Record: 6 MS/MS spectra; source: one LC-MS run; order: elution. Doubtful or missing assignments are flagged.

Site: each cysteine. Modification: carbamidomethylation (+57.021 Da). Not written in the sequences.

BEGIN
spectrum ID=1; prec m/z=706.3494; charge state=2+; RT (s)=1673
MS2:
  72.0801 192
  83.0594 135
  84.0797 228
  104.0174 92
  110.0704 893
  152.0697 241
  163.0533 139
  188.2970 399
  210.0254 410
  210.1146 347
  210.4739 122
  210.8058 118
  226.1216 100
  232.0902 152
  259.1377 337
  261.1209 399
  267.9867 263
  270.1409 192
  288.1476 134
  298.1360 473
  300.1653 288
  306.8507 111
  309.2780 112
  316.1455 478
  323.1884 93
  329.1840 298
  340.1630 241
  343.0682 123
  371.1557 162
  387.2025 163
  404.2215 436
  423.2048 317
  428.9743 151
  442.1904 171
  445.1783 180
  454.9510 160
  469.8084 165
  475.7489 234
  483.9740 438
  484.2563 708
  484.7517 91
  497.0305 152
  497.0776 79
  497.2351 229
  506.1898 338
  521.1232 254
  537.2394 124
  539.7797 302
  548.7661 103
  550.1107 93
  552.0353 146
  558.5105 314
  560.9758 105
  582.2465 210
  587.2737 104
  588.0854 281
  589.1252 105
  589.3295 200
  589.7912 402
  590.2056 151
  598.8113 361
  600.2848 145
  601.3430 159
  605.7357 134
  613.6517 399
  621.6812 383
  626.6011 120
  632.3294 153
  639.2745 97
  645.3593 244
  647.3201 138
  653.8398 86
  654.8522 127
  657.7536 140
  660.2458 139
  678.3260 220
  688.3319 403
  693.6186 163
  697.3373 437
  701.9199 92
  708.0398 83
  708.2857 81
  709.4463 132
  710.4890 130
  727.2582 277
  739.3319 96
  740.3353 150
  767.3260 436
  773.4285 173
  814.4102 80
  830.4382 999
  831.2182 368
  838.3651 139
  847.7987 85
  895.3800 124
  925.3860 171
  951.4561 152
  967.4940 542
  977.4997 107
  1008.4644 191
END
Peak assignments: y4 (404.22); y7 (645.36); y7++ (323.19); y8 (773.43); y9 (830.44); y10 (967.49); y10++ (484.26); y11++ (548.77); b3 (316.15); b5 (582.25); b6 (639.27); b7 (767.33); b8 (838.37); b9 (895.38); b10 (1008.46); y2-NH3 (259.14); y3-H2O (329.18); y4-NH3 (387.20); y10-NH3++ (475.75); y11-H2O++ (539.78); y12-NH3++ (589.79); b3-H2O (298.14); a3 (288.15); a7 (739.33); precursor-H2O++ (697.34); immonium V (72.08); immonium H (110.07)
Best match: (+27.99)-TSVEHGQAGIGATR
Reliability: 0.45
Next best: TS(+27.99)VEHGQAGIGATR - 0.30; T(+27.99)SVEHGQAGIGATR - 0.10; something else - 0.15
Localization is not certain.

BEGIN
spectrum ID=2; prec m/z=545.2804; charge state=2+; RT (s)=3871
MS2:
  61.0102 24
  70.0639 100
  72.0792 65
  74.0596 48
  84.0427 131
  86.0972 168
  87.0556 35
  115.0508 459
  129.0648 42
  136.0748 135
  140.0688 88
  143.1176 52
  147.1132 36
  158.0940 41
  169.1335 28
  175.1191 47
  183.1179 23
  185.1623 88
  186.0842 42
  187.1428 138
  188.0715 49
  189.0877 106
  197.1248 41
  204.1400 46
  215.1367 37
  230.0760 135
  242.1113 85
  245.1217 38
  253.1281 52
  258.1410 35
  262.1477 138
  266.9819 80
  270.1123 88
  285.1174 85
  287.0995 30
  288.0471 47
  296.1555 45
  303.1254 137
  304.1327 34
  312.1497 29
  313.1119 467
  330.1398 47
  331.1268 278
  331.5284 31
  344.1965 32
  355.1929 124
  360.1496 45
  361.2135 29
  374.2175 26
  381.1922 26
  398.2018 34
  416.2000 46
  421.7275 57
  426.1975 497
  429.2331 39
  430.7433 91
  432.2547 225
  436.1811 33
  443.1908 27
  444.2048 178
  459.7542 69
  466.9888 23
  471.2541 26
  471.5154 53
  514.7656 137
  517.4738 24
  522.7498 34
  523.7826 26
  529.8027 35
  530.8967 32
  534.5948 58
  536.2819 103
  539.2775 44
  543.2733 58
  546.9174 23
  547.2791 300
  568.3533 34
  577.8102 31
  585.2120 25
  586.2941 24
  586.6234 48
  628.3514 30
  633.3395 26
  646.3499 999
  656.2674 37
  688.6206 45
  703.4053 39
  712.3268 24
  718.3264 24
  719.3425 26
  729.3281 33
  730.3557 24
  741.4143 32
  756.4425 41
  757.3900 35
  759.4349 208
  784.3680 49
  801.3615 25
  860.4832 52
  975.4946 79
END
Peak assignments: y1 (175.12); y2 (262.15); y3 (361.21); y4 (432.25); y5 (547.28); y6 (646.35); y7 (759.43); y8 (860.48); y8++ (430.74); y9 (975.49); b1 (115.05); b2 (230.08); b3 (331.13); b4 (444.20); b5 (543.27); b7 (729.33); y1-NH3 (158.09); y2-NH3 (245.12); y3-NH3 (344.20); y6-H2O (628.35); y7-H2O (741.41); b3-H2O (313.11); b4-H2O (426.20); a1 (87.06); a3 (303.13); precursor-H2O++ (536.28); internal TI-CO (187.14); internal TI (215.14); internal DTIV (429.23); immonium V (72.08); immonium T (74.06); immonium L/I (86.10)
Best match: (+43.01)-ADTIVDAVSR
Reliability: 0.85
Next best: something else - 0.15
Modified residues: carbamylation on the N-terminus
Elemental formula: C44H76N14O18
Theoretical neutral mass: 1088.5462 Da
Bond coverage: 9 of 9

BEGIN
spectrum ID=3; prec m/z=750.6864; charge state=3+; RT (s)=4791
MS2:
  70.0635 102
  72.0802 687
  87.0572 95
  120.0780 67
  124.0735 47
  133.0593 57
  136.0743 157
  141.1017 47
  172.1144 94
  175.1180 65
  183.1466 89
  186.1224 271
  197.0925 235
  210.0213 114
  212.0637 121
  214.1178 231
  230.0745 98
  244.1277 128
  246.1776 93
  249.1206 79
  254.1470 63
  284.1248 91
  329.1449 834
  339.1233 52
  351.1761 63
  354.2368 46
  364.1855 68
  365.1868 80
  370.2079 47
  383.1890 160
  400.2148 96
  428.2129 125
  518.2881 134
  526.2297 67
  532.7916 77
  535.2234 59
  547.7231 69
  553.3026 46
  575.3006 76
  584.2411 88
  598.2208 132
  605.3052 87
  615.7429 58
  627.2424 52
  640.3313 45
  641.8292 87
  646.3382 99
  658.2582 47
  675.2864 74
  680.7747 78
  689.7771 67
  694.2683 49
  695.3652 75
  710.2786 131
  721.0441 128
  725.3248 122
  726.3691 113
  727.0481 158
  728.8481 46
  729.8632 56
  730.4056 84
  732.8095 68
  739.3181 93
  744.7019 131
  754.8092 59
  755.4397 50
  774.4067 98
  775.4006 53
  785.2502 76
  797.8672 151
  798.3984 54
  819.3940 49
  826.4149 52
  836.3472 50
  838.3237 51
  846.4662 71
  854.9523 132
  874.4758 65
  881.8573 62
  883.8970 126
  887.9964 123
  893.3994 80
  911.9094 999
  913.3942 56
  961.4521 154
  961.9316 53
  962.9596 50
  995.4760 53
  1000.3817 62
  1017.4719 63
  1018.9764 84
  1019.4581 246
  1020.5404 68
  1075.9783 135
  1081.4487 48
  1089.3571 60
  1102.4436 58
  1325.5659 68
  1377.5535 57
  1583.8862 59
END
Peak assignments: -
Best match: not identified

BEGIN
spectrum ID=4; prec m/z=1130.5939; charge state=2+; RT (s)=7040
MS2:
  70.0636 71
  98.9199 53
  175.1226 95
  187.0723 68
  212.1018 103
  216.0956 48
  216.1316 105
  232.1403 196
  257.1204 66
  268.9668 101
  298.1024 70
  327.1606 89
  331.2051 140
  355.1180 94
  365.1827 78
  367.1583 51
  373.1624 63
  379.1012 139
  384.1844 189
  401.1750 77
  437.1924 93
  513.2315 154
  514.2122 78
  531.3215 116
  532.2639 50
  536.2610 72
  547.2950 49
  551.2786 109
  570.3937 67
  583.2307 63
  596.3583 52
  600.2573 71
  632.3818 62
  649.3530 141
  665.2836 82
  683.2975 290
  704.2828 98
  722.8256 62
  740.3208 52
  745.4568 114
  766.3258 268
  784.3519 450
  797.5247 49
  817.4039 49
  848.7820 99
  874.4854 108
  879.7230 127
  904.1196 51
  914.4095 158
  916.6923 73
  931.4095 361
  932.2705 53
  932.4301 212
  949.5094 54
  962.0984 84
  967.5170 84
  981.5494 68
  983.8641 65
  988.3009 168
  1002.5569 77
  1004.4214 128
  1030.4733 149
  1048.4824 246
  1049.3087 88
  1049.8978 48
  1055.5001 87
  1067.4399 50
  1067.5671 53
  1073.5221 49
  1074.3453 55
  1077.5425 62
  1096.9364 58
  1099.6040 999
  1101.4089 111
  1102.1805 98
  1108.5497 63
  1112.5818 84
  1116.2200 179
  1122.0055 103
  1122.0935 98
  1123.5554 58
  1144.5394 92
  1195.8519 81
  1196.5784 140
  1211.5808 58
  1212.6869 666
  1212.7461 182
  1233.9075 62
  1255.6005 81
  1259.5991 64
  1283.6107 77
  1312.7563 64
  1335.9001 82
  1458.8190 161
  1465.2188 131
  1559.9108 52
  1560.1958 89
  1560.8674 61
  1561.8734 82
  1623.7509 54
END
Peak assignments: y2 (232.14); y3 (331.21); y5 (531.32); y6 (632.38); y7 (745.46); y8 (874.49); y9 (1002.56); y10 (1099.60); y11 (1212.69); y13 (1458.82); y18++ (967.52); b3 (327.16); b4 (384.18); b5 (513.23); b6 (600.26); b10 (1048.48); b4-NH3 (367.16); b6-NH3 (583.23); b7-H2O (683.30); b8-H2O (784.35); b9-H2O (931.41); b10-H2O (1030.47); b11-NH3 (1144.54); precursor-NH3++ (1122.09); immonium P (70.06)
Best match: (+27.99)-IGQGESTTFVLPQELTSLVGR
Reliability: 0.80
Next best: something else - 0.20

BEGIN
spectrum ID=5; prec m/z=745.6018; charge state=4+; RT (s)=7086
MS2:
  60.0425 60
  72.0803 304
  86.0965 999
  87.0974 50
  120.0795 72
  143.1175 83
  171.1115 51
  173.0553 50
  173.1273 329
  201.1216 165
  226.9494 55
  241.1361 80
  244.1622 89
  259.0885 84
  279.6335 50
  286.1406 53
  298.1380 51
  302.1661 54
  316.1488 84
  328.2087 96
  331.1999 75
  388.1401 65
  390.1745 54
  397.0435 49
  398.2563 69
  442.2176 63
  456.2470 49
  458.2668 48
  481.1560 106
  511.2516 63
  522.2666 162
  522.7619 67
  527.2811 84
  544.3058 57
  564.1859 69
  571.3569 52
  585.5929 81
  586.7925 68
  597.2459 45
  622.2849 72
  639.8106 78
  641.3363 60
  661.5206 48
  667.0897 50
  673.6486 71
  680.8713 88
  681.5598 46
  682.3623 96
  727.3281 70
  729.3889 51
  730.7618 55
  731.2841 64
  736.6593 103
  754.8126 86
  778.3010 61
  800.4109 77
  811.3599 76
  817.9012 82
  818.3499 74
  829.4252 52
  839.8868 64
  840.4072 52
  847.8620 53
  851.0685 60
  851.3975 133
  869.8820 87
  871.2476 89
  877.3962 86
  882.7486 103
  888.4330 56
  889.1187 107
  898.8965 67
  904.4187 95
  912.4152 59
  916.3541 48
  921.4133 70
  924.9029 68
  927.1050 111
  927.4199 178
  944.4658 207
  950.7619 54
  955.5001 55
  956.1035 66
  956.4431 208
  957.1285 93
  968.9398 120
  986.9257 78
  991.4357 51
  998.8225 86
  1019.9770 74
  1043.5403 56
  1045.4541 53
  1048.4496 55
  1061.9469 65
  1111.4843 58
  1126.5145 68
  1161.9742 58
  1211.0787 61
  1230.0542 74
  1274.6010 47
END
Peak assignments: y2 (244.16); y3 (331.20); y5 (544.31); y9 (944.47); y10 (1043.54); y10++ (522.27); y11++ (586.79); y22++ (1126.51); b2 (201.12); b3 (316.15); b8 (829.43); y5-NH3 (527.28); y9-NH3 (927.42); y14-NH3++ (754.81); y16-H2O++ (818.35); y18-NH3++ (924.90); b3-H2O (298.14); a2 (173.13); internal DIG (286.14); immonium V (72.08); immonium L/I (86.10)
Best match: LSDIGIETVADLVGADAEEVGDDINVSPK with a potassium ion in place of a proton (+37.956 Da) (unlocalised)
Reliability: 0.40
Next best: something else - 0.60

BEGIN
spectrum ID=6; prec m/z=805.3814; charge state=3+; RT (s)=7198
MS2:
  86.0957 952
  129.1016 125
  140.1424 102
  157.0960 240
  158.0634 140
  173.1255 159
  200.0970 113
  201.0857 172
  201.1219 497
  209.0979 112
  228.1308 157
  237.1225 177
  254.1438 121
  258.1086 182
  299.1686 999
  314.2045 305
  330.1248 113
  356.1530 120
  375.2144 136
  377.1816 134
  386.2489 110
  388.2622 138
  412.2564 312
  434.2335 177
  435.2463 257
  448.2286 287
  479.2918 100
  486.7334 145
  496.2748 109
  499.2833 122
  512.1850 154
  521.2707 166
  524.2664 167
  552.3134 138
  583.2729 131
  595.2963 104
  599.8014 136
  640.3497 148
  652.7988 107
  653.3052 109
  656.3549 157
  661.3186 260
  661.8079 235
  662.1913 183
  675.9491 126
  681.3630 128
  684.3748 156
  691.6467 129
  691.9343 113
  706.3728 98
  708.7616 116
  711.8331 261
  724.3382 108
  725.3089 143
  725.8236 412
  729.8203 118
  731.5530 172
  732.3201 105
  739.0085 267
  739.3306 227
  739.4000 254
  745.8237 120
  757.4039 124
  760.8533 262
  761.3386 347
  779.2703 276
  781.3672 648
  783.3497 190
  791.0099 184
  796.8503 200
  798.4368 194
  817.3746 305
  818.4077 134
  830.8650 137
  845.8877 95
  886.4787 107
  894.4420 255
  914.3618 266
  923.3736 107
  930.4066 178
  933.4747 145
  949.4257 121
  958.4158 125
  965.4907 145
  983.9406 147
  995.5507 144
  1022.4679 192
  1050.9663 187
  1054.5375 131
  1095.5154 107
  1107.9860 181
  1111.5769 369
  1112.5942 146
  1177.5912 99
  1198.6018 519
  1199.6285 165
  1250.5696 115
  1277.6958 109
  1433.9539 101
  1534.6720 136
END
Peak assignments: y4 (524.27); y5 (653.31); y6 (724.34); y7 (781.37); y8 (894.44); y9 (965.49); y11++ (583.27); y18++ (958.42); y19++ (1022.47); y20++ (1050.97); b2 (201.12); b3 (314.20); b5 (499.28); y18-H2O++ (949.43); b6-H2O (552.31); b7-NH3 (681.36); a2 (173.13); internal GAE (258.11); internal LGQ (299.17); internal EEA (330.12); internal LLGQ (412.26); immonium L/I (86.10)
Best match: SLLGQAQGDVEEAEALGAEFMAR + a sodium ion in place of a proton (+21.982 Da) (site open)
Reliability: 0.40
Next best: something else - 0.60

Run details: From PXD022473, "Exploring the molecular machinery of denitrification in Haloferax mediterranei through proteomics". The sample was taken from Haloferax mediterranei ATCC 33500. Conditions of this sample: strain: R-4 (ATCC 33500); material: membrane fraction (detergent micelles); genotype: wild type; treatment: anaerobic with 50 mM nitrate (denitrifying); time: 6 days anaerobic incubation; medium: 20% salt water with 0.5% yeast extract; extract: Triton X-100 solubilised membrane proteins; method: reversed-phase peptide LC, positive ESI QTOF, Auto MS/MS. Digestion: trypsin. Fragmentation was done with CID.